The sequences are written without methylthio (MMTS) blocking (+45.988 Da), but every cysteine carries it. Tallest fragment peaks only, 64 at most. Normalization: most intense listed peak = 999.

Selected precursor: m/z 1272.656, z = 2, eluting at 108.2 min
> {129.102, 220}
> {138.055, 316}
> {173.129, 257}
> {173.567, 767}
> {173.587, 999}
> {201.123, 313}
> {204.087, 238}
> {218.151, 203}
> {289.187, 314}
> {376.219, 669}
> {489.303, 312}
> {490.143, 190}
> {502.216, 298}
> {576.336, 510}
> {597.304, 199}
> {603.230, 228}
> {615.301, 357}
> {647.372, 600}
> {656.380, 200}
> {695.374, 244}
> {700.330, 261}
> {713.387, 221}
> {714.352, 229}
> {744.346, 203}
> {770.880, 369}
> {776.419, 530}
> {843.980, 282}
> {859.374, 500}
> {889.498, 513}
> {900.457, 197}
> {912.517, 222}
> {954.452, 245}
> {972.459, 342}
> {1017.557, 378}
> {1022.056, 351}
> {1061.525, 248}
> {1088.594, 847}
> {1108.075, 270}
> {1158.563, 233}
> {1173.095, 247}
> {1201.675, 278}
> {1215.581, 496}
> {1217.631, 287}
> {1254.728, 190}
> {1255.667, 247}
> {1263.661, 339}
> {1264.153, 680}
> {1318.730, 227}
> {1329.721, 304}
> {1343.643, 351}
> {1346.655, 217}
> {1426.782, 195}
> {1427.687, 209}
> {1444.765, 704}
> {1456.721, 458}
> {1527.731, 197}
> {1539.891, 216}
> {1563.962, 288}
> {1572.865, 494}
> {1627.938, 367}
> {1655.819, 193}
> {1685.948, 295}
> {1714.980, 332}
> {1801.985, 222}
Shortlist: {"SLEGDLEDLKDQIAQLEASLSAAK": "secure"}
PTMs: none
Theoretical neutral mass: 2543.2966 Da
Matched intensity: 59%
Cleavages seen: 20 of 23
Measured neutral mass: 2543.297 Da
Residues the ladder does not order: S1-L2, G4-D5, A23-K24
Assignments:
  129.102 y1-H2O
  173.129 a2
  201.123 b2
  218.151 y2
  289.187 y3
  376.219 y4
  489.303 y5
  502.216 b5
  576.336 y6
  615.301 b6
  647.372 y7
  744.346 b7
  776.419 y8
  859.374 b8
  889.498 y9
  954.452 b9-H2O
  972.459 b9
  1017.557 y10
  1022.056 y19^2
  1088.594 y11
  1108.075 y21^2
  1201.675 y12
  1215.581 b11
  1263.661 precursor-H2O^2
  1264.153 precursor-NH3^2
  1329.721 y13
  1343.643 b12
  1444.765 y14
  1456.721 b13
  1572.865 y15
  1655.819 b15
  1685.948 y16

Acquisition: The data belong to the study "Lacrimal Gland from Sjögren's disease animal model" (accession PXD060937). Taxon: Mus musculus. Lacrimal glands lysed in 8 M urea buffer, sonicated; 200 µg protein digested with trypsin/Lys-C on S-Trap; nanoLC (C18, 120 min gradient) on Orbitrap Fusion, DDA top-20 HCD, label-free quantitation. Sample details: material: lacrimal gland; strain: BALB/c; health: healthy control; time: 38 weeks of age; extract: urea lysate, S-Trap tryptic digest. The peptides come from proteins digested with trypsin. Fragmentation was carried out by HCD, with Orbitrap Fusion ETD as the instrument.